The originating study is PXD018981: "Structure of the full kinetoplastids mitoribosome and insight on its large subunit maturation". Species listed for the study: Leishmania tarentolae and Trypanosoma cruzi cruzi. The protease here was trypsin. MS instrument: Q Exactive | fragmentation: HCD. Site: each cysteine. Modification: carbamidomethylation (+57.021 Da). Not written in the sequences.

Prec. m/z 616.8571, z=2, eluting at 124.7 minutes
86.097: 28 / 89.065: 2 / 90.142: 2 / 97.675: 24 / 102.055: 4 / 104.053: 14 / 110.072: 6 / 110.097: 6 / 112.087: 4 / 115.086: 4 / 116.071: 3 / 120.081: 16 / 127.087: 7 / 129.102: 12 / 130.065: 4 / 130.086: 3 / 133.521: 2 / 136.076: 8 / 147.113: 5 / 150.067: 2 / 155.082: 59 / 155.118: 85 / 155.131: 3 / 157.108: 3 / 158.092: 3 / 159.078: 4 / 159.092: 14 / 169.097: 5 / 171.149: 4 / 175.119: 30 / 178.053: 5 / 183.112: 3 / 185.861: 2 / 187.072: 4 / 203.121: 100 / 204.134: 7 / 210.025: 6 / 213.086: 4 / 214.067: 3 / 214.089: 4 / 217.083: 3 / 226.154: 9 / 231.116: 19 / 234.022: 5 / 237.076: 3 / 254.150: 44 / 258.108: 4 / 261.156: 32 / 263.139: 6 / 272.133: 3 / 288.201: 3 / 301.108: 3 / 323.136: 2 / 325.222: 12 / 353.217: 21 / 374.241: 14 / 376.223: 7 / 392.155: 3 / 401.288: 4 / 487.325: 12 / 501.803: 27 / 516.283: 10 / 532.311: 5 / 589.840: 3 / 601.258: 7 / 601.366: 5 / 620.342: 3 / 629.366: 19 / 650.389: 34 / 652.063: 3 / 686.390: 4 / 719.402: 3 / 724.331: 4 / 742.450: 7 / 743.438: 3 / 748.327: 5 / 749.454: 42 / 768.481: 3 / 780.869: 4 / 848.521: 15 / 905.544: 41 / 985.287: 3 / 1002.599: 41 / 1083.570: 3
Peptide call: VMPGVVYLIGGK (secure, 99%)
Molecular formula: C58H97N13O14S
Share of listed intensity explained: 62%
Bond coverage: 10 of 11
Residues the ladder does not order: V1-M2
Fragment ions:
- 147.113: y1 +K
- 204.134: y2 +G
- 261.156: y3 +G
- 374.241: y4 +I
- 487.325: y5 +L
- 650.389: y6 +Y
- 749.454: y7 +V
- 848.521: y8 +V
- 905.544: y9 +G
- 1002.599: y10 +P
- 501.803: y10++
- 231.116: b2 +VM
- 129.102: y1-H2O
- 130.086: y1-NH3
- 203.121: a2
- 127.087: internal-PG-CO
- 155.082: internal-PG
- 254.150: internal-PGV
- 263.139: internal-VY
- 353.217: internal-PGVV
- 376.223: internal-VYL
- 516.283: internal-PGVVY
- 629.366: internal-PGVVYL
- 86.097: immonium L/I
- 104.053: immonium M
- 136.076: immonium Y